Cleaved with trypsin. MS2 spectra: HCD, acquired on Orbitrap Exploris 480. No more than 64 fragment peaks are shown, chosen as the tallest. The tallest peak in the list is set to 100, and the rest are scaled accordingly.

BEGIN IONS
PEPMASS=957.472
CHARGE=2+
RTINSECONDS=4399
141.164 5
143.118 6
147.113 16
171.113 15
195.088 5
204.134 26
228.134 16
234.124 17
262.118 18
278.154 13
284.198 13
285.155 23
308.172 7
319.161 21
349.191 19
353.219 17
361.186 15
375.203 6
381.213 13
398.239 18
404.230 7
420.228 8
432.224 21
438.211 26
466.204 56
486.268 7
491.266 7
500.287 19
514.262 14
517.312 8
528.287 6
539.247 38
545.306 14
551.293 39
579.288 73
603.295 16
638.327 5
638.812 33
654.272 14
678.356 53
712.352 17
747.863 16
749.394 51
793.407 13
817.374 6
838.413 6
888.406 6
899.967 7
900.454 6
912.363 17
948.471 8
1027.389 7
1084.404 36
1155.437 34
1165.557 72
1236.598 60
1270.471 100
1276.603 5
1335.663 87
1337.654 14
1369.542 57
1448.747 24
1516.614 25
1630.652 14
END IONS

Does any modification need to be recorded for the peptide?
No, none.

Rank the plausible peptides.
DGVGHIVAPTEEAFAAAMK
Confidence in the match: very strong
Alternatives: n/a

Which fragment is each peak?
mz,ion
147.11,y1
278.15,y2
349.19,y3
420.23,y4
491.27,y5
638.33,y6
838.41,y8
1165.56,y11
1236.60,y12
1335.66,y13
1448.75,y14
793.41,y15++
899.97,y18++
466.20,b5
579.29,b6
678.36,b7
749.39,b8
603.30,b12++
638.81,b13++
712.35,b14++
747.86,b15++
438.21,a5
551.29,a6
948.47,p-H2O++
195.09,int. GH
308.17,int. GHI
361.19,int. AFAA
Probably mixed in: IGLNFVDAGDEEDGYDGK/2 at m/z 957.42, with b2 171.11, y2 204.13, b3 284.20, y3 319.16, b4 398.24, y5 539.25, b5 545.31, y6 654.27, y8 912.36, y9 1027.39, y10 1084.40, y11 1155.44, y12 1270.47, y13 1369.54, y14 1516.61, y15 1630.65